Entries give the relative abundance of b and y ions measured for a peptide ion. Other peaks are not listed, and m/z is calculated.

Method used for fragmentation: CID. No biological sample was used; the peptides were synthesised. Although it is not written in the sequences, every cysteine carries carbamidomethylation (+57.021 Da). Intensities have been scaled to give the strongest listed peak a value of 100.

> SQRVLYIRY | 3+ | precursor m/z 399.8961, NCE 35
182.081	13	y1
186.603	5	b3 2+
216.098	7	b2
226.137	4	y3 2+
236.137	9	b4 2+
292.679	50	b5 2+
307.668	39	y4 2+
338.182	12	y2
364.211	6	y5 2+
372.199	7	b3
374.211	21	b6 2+
413.745	1	y6 2+
430.753	2	b7 2+
451.266	58	y3
471.267	21	b4
491.795	64	y7 2+
508.804	14	b8 2+
555.825	11	y8 2+
584.352	21	b5
614.330	100	y4
727.414	8	y5
747.415	3	b6
826.482	1	y6
860.499	1	b7

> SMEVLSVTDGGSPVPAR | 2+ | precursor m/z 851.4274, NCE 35
246.156	1	y2
343.209	100	y3
348.122	4	b3
428.220	1	y9 2+
442.277	2	y4
447.191	8	b4
478.743	1	y10 2+
528.278	1	y11 2+
539.330	60	y5
560.275	13	b5
571.794	1	y12 2+
626.362	28	y6
628.336	2	y13 2+
647.307	5	b6
677.870	2	y14 2+
683.383	13	y7
740.405	29	y8
742.391	6	y15 2+
746.375	10	b7
807.911	1	y16 2+
855.432	1	y9
956.480	71	y10
962.450	11	b9
1019.471	6	b10
1055.548	15	y11
1076.493	12	b11
1142.580	39	y12
1163.525	32	b12
1255.664	12	y13
1260.578	2	b13
1354.733	3	y14
1359.646	95	b14
1456.699	1	b15
1483.775	1	y15
1527.736	7	b16

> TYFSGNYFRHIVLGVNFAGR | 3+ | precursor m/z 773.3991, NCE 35
232.140	1	y2
265.118	7	b2
282.648	1	y5 2+
303.178	1	y3
332.182	1	y6 2+
412.187	3	b3
417.235	1	y8 2+
450.246	4	y4
499.219	1	b4
523.311	1	y10 2+
564.289	14	y5
568.762	2	b9 2+
591.841	2	y11 2+
637.291	41	b10 2+
663.357	13	y6
669.891	9	y12 2+
670.283	9	b6
693.833	85	b11 2+
720.379	63	y7
743.367	100	b12 2+
743.425	100	y13 2+
824.957	10	y14 2+
828.420	21	b14 2+
833.346	57	b7
833.463	57	y8
877.954	5	b15 2+
881.979	8	y15 2+
910.489	26	y16 2+
932.531	68	y9
954.005	51	y17 2+
980.415	2	b8
1008.510	4	b17 2+
1045.615	11	y10
1072.539	5	b19 2+
1109.071	1	y19 2+
1136.516	6	b9
1182.674	1	y11
1273.575	6	b10
1386.659	1	b11
1485.727	1	b12
1485.844	1	y13
1598.811	1	b13
1655.833	1	b14

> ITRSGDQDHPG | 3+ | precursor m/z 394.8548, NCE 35
155.579	1	y3 2+
173.092	12	y2
186.124	1	b3 2+
213.093	1	y4 2+
215.139	4	b2
229.640	1	b4 2+
258.150	1	b5 2+
277.122	2	y5 2+
310.151	1	y3
315.664	27	b6 2+
334.635	6	y6 2+
363.146	1	y7 2+
371.240	5	b3
379.693	8	b7 2+
425.178	10	y4
437.207	1	b8 2+
458.272	1	b4
484.713	37	y9 2+
505.736	29	b9 2+
515.294	5	b5
535.237	100	y10 2+
553.237	12	y5
554.263	3	b10 2+
630.321	2	b6
668.263	1	y6
725.285	1	y7
758.379	1	b7
812.317	1	y8
873.406	1	b8

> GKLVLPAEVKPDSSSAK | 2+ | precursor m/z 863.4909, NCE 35
299.208	2	b3
305.182	1	y3
392.214	1	y4
398.276	8	b4
410.214	1	y8 2+
454.284	3	b9 2+
479.246	7	y5
511.360	27	b5
518.332	1	b10 2+
524.269	1	y10 2+
559.788	1	y11 2+
594.273	1	y6
608.314	9	y12 2+
608.413	9	b6
624.372	1	b12 2+
664.856	4	y13 2+
679.450	2	b7
691.326	15	y7
711.404	1	b14 2+
714.391	7	y14 2+
754.920	1	b15 2+
770.933	12	y15 2+
790.438	6	b16 2+
808.493	5	b8
819.421	9	y8
834.980	1	y16 2+
907.561	7	b9
918.489	7	y9
1035.656	7	b10
1047.532	3	y10
1118.569	3	y11
1132.709	1	b11
1215.622	100	y12
1247.736	8	b12
1328.706	18	y13
1334.768	1	b13
1421.800	1	b14
1427.774	3	y14
1508.832	1	b15
1540.858	1	y15
1579.869	1	b16

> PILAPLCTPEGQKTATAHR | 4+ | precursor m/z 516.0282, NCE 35
156.593	1	y2 2+
175.119	2	y1
185.771	2	y5 3+
192.111	1	y3 2+
211.144	6	b2
219.454	1	y6 3+
262.152	2	y7 3+
278.154	1	y5 2+
304.839	1	y8 3+
312.178	4	y2
324.228	2	b3
328.677	3	y6 2+
383.215	15	y3
392.725	1	y7 2+
395.265	8	b4
399.211	34	y11 3+
432.893	14	y12 3+
456.754	2	y8 2+
484.263	15	y4
485.265	11	y9 2+
486.237	11	y13 3+
492.318	17	b5
523.932	2	y14 3+
549.786	4	y10 2+
555.300	3	y5
556.283	15	y15 3+
579.962	5	y16 3+
598.313	100	y11 2+
605.402	21	b6
617.656	16	y17 3+
629.665	3	b18 3+
648.836	46	y12 2+
655.351	2	y18 3+
656.347	3	y6
703.379	2	b13 2+
728.852	14	y13 2+
765.433	7	b7
784.442	1	y7
789.421	1	b15 2+
833.920	1	y15 2+
866.480	8	b8
875.464	1	b17 2+
969.522	1	y9
982.523	1	y18 2+
1098.565	1	y10
1195.618	1	y11

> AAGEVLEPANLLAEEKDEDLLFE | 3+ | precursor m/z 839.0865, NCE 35
295.129	13	y2
329.146	1	b4
408.213	2	y3
428.214	1	b5
521.297	2	y4
541.298	2	b6
569.269	1	y9 2+
633.790	1	y10 2+
636.324	2	y5
669.309	1	y11 2+
670.341	6	b7
725.851	1	y12 2+
765.367	1	y6
767.393	1	b8
782.393	1	y13 2+
818.433	2	b16 2+
874.933	1	y15 2+
880.393	1	y7
923.459	2	y16 2+
940.468	7	b18 2+
952.473	1	b10
987.981	2	y17 2+
997.981	15	b19 2+
1008.488	1	y8
1044.523	3	y18 2+
1054.523	34	b20 2+
1065.557	1	b11
1094.057	1	y19 2+
1111.065	100	b21 2+
1137.531	1	y9
1158.578	1	y20 2+
1178.642	2	b12
1184.600	14	b22 2+
1222.608	1	y22 2+
1249.679	1	b13
1266.574	1	y10
1337.611	1	y11
1378.721	1	b14
1450.695	1	y12
1507.764	1	b15
1563.779	1	y13
1750.886	1	b17